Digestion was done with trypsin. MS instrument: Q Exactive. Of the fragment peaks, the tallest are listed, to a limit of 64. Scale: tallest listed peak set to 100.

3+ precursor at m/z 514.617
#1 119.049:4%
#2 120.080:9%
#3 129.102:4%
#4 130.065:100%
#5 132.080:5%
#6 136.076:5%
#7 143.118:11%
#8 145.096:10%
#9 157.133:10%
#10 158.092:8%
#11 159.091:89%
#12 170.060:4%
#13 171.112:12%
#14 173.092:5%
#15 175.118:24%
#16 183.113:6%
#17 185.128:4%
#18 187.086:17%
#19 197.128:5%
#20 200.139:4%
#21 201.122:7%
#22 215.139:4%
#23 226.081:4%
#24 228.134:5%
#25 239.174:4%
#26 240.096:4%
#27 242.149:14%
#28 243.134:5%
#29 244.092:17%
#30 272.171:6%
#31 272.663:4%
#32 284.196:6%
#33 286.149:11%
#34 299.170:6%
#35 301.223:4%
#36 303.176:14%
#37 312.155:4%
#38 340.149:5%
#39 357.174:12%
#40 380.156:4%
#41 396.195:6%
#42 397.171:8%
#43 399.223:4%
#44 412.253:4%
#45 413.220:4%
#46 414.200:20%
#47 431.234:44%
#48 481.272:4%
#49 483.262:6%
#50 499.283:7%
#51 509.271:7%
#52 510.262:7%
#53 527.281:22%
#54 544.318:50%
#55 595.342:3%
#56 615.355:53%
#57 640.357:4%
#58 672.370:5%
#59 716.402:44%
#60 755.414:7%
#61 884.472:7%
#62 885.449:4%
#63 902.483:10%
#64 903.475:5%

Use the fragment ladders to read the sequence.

The precursor ion at m/z 514.617 carries charge 3+, so its neutral mass is 1540.829 Da.

y series, C-terminal end first, starting from the mass of water plus a proton (19.018):
y1 175.118: +156.100 = R
y2 303.176: +128.058 = Q
y3 431.234: +128.058 = Q
y4 544.318: +113.084 = L/I
y5 615.355: +71.037 = A
y6 716.402: +101.047 = T
y7 902.483: +186.081 = W
Remaining mass between the last y ion and MH+: 639.35 = an unresolved gap

From a start of one proton (1.007), the b ions read from the N-terminal end:
b2 171.112: +170.105 = a gap that may be A + V, or G + L/I (this step gives no order)
b3 284.196: +113.084 = L/I
b4 412.253: +128.057 = Q
b5 527.281: +115.028 = D

Joining the ladders at b 527.281 and y 902.483: 113.08 = L/I

So far the sequence reads {170.105}LQDLWTALQQR, with masses in place of the unread parts. L is written for L/I.

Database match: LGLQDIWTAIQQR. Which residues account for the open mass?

The gap of 170.105 is LG, calculated 170.106.
Calculated mass 1540.836 Da; observed 1540.829 Da.

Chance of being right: 99%
Fragment ions:
m/z 143.118: a2
m/z 145.096: internal TA-CO
m/z 157.133: internal AI-CO
m/z 158.092: y1-NH3
m/z 159.091: imm W
m/z 171.112: b2
m/z 173.092: internal TA
m/z 175.118: y1
m/z 185.128: internal AI
m/z 242.149: internal LQ
m/z 244.092: internal QD
m/z 272.663: y4²⁺
m/z 284.196: b3
m/z 286.149: y2-NH3
m/z 299.170: internal GLQ
m/z 303.176: y2
m/z 357.174: internal LQD
m/z 412.253: b4
m/z 431.234: y3
m/z 499.283: y8-H2O²⁺
m/z 509.271: b5-H2O
m/z 527.281: b5
m/z 544.318: y4
m/z 615.355: y5
m/z 716.402: y6
m/z 884.472: y7-H2O
m/z 885.449: y7-NH3
m/z 902.483: y7